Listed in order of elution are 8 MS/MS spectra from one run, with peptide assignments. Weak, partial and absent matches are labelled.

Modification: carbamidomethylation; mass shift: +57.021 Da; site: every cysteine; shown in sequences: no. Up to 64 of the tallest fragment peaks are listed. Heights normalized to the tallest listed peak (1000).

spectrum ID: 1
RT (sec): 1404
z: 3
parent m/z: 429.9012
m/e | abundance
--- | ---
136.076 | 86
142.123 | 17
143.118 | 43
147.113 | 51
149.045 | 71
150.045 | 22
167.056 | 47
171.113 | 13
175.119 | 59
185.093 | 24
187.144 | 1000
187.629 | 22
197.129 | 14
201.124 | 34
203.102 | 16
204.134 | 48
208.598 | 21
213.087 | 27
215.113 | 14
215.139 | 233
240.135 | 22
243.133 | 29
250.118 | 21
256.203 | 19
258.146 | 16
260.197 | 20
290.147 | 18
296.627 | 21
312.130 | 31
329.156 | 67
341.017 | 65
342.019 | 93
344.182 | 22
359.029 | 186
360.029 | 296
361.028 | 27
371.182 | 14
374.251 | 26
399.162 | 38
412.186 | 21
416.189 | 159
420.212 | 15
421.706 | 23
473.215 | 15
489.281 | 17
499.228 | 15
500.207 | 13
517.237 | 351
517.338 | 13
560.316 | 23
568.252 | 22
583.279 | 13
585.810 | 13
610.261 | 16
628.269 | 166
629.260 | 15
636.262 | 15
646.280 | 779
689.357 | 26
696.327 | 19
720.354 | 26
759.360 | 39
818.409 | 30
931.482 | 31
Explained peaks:
175.12,y1 +R
374.25,y3 +AK
187.63,y3^2
489.28,y4 +D
560.32,y5 +A
689.36,y6 +E
818.41,y7 +E
931.48,y8 +L
585.81,y10-18^2
201.12,a2
Peptide: VEKLEEADAKR
Probability: 90%
Theoretical neutral mass: 1286.6830 Da; Precursor mass error: -1.0 ppm; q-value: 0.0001; Taxon: Bombyx mori

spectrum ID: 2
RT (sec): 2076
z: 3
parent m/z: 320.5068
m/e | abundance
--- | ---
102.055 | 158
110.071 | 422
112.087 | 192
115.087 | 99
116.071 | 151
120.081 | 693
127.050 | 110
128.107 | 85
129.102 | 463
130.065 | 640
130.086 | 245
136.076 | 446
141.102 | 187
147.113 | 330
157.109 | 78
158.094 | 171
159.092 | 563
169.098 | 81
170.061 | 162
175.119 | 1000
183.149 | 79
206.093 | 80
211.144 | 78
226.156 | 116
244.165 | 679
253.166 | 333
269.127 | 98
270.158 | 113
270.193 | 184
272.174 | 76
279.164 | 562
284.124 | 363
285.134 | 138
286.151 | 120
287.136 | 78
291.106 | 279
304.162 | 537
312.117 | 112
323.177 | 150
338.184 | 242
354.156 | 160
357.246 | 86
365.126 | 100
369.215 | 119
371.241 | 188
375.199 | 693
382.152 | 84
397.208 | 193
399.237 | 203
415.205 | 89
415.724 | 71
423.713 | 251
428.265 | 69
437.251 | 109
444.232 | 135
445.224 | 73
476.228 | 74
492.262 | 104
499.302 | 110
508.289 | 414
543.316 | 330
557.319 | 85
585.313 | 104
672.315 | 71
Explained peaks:
175.12,y1 +R
304.16,y2 +E
375.20,y3 +A
423.71,y6^2 +REW
270.19,b2 +LR
399.24,b3 +E
585.31,b4 +W
157.11,y1-18
158.09,y1-17
286.15,y2-18
287.14,y2-17
672.32,y5-18
415.21,y6-17^2
253.17,b2-17
371.24,a3
557.32,a4
102.06,Imm-E
112.09,Imm-R-17
159.09,Imm-W
Peptide: LREWAER
Probability: 99%
Theoretical neutral mass: 958.4985 Da; Precursor mass error: +0.1 ppm; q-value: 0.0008

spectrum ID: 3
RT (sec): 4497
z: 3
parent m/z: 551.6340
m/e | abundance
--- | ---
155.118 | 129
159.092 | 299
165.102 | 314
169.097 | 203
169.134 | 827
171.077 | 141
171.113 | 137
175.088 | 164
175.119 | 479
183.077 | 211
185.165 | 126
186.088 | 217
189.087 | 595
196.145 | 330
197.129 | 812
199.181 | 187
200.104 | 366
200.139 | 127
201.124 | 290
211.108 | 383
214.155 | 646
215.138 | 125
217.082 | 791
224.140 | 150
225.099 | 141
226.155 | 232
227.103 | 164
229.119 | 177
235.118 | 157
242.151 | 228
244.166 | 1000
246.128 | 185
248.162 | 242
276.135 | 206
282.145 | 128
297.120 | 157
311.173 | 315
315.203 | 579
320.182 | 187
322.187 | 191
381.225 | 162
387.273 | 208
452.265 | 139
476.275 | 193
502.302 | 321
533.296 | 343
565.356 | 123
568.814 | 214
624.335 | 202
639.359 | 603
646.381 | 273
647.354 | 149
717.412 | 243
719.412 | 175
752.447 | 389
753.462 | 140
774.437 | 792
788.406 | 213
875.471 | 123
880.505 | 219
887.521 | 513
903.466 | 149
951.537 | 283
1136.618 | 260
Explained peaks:
175.12,y1 +R
387.27,y3 +VL
502.30,y4 +D
639.36,y5 +H
320.18,y5^2
752.45,y6 +I
880.51,y7 +Q
951.54,y8 +A
476.28,y8^2
1136.62,y10 +GQ
568.81,y10^2
242.15,b2 +QI
624.34,y11-17^2
224.14,b2-18
214.16,a2
Peptide: QIFQGQAQIHDVLR
Probability: 99%
Theoretical neutral mass: 1651.8794 Da; Precursor mass error: +0.4 ppm; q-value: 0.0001; Taxon: Bombyx mori

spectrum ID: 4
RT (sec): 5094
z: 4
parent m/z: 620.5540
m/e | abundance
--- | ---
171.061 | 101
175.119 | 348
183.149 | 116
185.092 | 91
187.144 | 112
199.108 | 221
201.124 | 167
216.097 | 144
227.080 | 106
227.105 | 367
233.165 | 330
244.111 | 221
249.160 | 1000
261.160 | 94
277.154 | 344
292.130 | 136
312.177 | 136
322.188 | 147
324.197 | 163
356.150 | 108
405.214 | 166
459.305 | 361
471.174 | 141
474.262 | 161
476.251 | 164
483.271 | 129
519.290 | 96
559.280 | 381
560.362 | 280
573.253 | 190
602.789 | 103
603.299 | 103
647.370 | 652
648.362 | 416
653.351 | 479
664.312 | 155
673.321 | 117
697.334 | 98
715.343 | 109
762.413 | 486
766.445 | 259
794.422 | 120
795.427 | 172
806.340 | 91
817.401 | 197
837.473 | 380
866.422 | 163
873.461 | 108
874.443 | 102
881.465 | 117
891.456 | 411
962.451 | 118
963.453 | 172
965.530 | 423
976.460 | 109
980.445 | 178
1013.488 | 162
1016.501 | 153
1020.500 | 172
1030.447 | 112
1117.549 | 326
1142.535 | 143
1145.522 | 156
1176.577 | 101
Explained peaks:
459.31,y4
324.20,y6^2 +ST
762.41,y7 +D
891.46,y8 +E
1020.50,y9 +E
1117.55,y10 +P
559.28,y10^2
602.79,y11^2 +S
244.11,b2 +WG
573.25,b9-17^2
673.32,b11-17^2
405.21,int LYQ
471.17,int PEED
Peptide: WGLYQYHVDISPEEDSTGVRK
Probability: 90%
Theoretical neutral mass: 2478.1816 Da; Precursor mass error: +2.2 ppm; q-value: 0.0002; Taxon: Bombyx mori

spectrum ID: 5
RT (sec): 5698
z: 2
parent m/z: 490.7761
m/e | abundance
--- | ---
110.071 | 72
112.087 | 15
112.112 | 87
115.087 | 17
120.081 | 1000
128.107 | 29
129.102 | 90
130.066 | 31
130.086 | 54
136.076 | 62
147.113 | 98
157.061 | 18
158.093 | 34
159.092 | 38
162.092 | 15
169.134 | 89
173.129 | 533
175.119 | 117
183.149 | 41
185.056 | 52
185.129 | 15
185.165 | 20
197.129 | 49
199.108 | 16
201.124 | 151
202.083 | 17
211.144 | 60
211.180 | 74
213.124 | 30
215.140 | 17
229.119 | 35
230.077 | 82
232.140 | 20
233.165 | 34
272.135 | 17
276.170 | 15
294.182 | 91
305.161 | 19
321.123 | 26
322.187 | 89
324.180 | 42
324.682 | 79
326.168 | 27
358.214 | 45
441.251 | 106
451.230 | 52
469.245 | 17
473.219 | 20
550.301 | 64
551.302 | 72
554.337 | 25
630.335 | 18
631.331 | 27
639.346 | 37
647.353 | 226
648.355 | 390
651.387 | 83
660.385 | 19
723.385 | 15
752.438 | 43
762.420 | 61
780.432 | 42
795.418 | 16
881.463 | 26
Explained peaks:
147.11,y1 +K
294.18,y2 +F
441.25,y3 +F
554.34,y4 +L
651.39,y5 +P
780.43,y6 +E
201.12,b2 +SI
129.10,y1-18
130.09,y1-17
276.17,y2-18
762.42,y6-18
173.13,a2
183.15,int PL-28
211.14,int PL
358.21,int PLF
120.08,Imm-F
Peptide: SIEPLFFK
Probability: 99%
Theoretical neutral mass: 979.5379 Da; Precursor mass error: -0.2 ppm; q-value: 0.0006; Taxon: Bombyx mori

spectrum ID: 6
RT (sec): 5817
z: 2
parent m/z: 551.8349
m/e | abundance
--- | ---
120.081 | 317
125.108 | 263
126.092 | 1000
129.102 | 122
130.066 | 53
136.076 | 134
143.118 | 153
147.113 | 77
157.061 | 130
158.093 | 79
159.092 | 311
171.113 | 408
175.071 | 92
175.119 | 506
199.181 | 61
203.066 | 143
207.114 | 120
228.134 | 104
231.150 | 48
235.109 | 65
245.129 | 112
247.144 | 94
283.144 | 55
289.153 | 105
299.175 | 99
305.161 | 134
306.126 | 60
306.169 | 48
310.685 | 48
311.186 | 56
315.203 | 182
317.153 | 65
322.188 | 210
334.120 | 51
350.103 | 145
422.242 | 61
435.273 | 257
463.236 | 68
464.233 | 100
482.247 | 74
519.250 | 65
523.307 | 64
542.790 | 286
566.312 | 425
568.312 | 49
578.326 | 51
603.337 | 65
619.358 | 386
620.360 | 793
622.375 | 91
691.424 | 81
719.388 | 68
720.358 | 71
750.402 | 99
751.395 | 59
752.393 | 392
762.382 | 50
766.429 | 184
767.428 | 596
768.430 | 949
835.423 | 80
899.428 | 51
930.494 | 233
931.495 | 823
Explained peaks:
147.11,y1 +K
422.24,y3 +FQ
578.33,y5 +GV
691.42,y6 +L
228.13,b2 +LN
299.18,b3 +A
129.10,y1-18
120.08,Imm-F
Peptide: LNAILGVFQK
Probability: 90%
Theoretical neutral mass: 1101.6546 Da; Precursor mass error: +0.6 ppm; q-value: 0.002; Taxon: Bombyx mori
Likely interfering peptide: SDM[+15.9949]WMIFR (2+, m/z 551.25): y1 175.12, b2 203.07, y2 322.19, b3 350.10, y3 435.27, y4 566.31, y5 752.39, y6 899.43

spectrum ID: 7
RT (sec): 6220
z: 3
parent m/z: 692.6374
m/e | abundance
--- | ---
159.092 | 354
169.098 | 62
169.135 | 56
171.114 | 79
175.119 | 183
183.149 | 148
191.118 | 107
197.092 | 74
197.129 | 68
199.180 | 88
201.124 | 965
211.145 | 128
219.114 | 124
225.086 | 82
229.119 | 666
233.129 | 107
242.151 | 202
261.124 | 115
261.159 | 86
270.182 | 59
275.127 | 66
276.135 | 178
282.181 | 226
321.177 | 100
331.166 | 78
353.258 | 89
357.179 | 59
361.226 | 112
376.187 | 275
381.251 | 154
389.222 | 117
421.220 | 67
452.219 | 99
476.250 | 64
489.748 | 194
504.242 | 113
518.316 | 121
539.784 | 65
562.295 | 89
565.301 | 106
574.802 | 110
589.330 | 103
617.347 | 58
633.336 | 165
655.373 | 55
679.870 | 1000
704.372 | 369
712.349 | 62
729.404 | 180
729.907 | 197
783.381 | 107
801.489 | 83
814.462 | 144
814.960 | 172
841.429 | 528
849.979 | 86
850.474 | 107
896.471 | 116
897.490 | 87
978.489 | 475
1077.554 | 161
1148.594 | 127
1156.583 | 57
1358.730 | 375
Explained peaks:
321.18,y3 +SSK
452.22,y4 +M
565.30,y5 +L
159.09,Imm-W
Peptide: NSWSNMWGNDGYVLMSSK
Probability: 60%
Competing matches: anything else, probability 40%
Likely interfering peptide: DLFAGLVPLAVHHAAAASSAR (3+, m/z 692.04): y1 175.12, b2 229.12, b3 376.19, b5 504.24, y6 562.30, y7 633.34, y8 704.37, y9 841.43, y10 978.49, y11 1077.55, y12 1148.59, y14 1358.73

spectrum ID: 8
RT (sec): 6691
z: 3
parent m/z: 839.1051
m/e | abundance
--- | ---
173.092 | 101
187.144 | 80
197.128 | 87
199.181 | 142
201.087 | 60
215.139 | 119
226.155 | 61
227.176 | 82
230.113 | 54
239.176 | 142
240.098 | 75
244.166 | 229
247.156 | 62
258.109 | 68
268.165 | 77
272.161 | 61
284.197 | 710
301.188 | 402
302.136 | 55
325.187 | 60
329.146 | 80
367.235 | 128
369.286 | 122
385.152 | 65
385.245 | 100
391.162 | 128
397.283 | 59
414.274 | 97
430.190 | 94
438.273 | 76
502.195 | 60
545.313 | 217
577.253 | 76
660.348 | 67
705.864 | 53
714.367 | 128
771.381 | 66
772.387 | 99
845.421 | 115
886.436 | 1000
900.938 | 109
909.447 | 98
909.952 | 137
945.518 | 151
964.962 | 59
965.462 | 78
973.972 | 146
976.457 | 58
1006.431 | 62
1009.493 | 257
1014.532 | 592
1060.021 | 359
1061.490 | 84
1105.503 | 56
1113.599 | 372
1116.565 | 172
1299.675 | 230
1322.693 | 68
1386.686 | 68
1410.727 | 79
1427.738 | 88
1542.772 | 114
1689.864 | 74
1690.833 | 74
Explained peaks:
244.17,y2 +PK
301.19,y3 +G
414.27,y4 +L
545.31,y5 +M
660.35,y6 +D
886.44,y8 +PE
1014.53,y9 +K
1113.60,y10 +V
1299.68,y11 +W
1427.74,y12 +Q
714.37,y12^2
1542.77,y13 +D
845.42,y14^2 +F
909.45,y15^2 +Q
973.97,y16^2 +E
1009.49,y17^2 +A
1060.02,y18^2 +T
1116.57,y19^2 +L
284.20,b3 +LGI
397.28,b4 +L
226.16,y2-18
771.38,y7-18
1410.73,y12-17
705.86,y12-17^2
900.94,y15-17^2
964.96,y16-18^2
965.46,y16-17^2
369.29,a4
173.09,int TA
187.14,int LT-28
197.13,int LT-18
199.18,int IL-28
201.09,int AE
215.14,int LT
227.18,int IL
230.11,int EQ-28
240.10,int EQ-18
258.11,int EQ
268.17,int LGP
302.14,int TAE
329.15,int AEQ
385.25,int GILT
391.16,int QFD
909.95,y15^2 M+1
Peptide: LGILTAEQFDQWVKPEDMLGPK
Probability: 99%
Theoretical neutral mass: 2514.2828 Da; Precursor mass error: +4.2 ppm; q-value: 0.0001

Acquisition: The sample originates from Bombyx mori. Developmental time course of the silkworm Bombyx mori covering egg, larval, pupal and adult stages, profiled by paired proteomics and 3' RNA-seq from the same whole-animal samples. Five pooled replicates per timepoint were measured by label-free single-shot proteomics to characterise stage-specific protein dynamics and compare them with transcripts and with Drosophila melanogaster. Sample conditions: material: whole animal; time: egg, freshly laid (white); stage: egg. The digest was prepared with trypsin. MS instrument: Orbitrap Exploris 480 | fragmentation: HCD.